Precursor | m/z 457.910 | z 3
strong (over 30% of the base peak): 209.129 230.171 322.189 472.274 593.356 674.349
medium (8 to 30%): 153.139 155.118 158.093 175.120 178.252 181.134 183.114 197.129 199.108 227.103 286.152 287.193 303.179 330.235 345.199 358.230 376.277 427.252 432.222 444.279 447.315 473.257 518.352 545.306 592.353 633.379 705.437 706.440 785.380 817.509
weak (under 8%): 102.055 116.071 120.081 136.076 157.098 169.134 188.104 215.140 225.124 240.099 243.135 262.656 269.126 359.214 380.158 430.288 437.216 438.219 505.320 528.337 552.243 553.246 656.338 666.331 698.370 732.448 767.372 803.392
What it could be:
#1 [TMT6plex]-GANPEELEQR (prob. 99%)
Theoretical neutral mass: 1370.6993 Da
Cleavages seen: 9 of 9
Protein match: D-lactate dehydrogenase (cytochrome) (Dhaf_3228, B8G1J4)
Location: 367-376
Species: Desulfitobacterium hafniense
Neutral mass: 1370.708 Da
Order not shown by the fragments: none
What each peak is: 102.055 = imm E; 158.093 = y1-17; 175.120 = y1; 230.171 = whole tag; 286.152 = y2-17; 287.193 = b1; 303.179 = y2; 330.235 = a2; 358.230 = b2; 432.222 = y3; 444.279 = a3; 472.274 = b3; 545.306 = y4; 656.338 = y5-18; 674.349 = y5; 698.370 = b5; 785.380 = y6-18; 803.392 = y6

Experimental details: Organism(s): Desulfitobacterium hafniense DCB-2. Recorded for this sample: strain: DCB-2; material: cells; extract: OFF-Gel peptide fraction; fraction: 01. The protein sample was treated with trypsin for digestion. Spectra from Orbitrap Fusion Lumos, fragmentation method HCD.